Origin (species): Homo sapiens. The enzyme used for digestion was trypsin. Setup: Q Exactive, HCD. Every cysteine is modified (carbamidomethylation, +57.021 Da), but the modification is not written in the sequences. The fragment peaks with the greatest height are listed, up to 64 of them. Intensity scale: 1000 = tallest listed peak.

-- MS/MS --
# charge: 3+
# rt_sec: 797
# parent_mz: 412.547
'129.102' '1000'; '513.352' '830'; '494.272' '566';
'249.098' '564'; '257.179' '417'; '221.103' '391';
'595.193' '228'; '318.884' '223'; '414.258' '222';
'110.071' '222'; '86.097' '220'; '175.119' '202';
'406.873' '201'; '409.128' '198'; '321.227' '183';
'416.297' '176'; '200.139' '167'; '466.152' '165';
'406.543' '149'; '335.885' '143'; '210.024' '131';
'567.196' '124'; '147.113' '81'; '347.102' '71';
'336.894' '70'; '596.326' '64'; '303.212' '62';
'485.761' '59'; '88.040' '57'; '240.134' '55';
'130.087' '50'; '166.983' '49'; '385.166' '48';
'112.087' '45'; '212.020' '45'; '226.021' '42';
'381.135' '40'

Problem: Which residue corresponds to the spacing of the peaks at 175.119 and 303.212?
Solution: Difference 128.093, in line with lysine (K) (residue mass 128.095).

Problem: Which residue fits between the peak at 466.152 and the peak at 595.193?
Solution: A gap of 129.041 fits glutamate (E), residue mass 129.043.

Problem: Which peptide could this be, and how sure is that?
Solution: (-17.03)-QHCGEKPLKR - near certain, 99%

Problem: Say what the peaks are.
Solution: 175.119 [y(1)] | 303.212 [y(2)] | 416.297 [y(3)] | 513.352 [y(4)] | 257.179 [y(4)^2+] | 321.227 [y(5)^2+] | 414.258 [y(7)^2+] | 494.272 [y(8)^2+] | 249.098 [b(2)] | 409.128 [b(3)] | 466.152 [b(4)] | 595.193 [b(5)] | 200.139 [y(3)-NH3^2+] | 485.761 [y(8)-NH3^2+] | 221.103 [a(2)] | 381.135 [a(3)] | 567.196 [a(5)] | 406.543 [precursor-H2O^3+] | 406.873 [precursor-NH3^3+] | 347.102 [internal CGE] | 86.097 [immonium L/I] | 110.071 [immonium H] | 112.087 [immonium R-NH3]

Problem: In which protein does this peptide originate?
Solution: Zinc finger protein 419 (ZNF419, Q96HQ0), residues 130 to 139 (not unique: other genes encoding it, 1).

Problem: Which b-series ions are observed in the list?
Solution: b2, b3, b4 and b5.

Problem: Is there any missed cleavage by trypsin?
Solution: missed=1; after K9.